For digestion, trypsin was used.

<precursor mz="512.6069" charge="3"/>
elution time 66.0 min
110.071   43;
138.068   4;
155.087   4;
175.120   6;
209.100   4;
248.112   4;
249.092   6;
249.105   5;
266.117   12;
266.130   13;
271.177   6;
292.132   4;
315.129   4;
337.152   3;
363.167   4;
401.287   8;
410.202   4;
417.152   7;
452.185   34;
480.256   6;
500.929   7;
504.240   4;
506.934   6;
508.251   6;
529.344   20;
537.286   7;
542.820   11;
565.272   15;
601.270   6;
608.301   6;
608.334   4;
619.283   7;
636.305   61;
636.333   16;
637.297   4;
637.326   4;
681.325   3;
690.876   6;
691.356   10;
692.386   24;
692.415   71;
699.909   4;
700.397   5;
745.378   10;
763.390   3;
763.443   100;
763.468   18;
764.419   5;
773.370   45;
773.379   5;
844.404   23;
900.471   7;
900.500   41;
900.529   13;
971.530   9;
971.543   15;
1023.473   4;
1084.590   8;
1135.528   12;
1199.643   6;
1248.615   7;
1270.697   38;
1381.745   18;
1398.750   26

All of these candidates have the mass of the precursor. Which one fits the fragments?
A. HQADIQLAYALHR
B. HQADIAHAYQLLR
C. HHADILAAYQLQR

The answer is B. Tally of matched b and y ions: 8 for A, 19 for B and 3 for C.

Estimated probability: 0.99
Interpreted peaks: y1 175.120 | y3 401.287 | y4 529.344 | y5 692.415 | y6 763.443 | y7 900.500 | y8 971.543 | y9++ 542.820 | y10 1199.643 | y11 1270.697 | y12 1398.750 | b4 452.185 | b5 565.272 | b6 636.305 | b7 773.370 | b8 844.404 | b9++ 504.240 | b10 1135.528 | b11 1248.615 | y2-NH3 271.177 | y12-NH3 1381.745 | y12-H2O++ 690.876 | y12-NH3++ 691.356 | b2-H2O 248.112 | b6-NH3 619.283 | a7 745.378 | prec-NH3+++ 506.934 | internal QAD 315.129 | internal AYQ 363.167 | Imm-H 110.071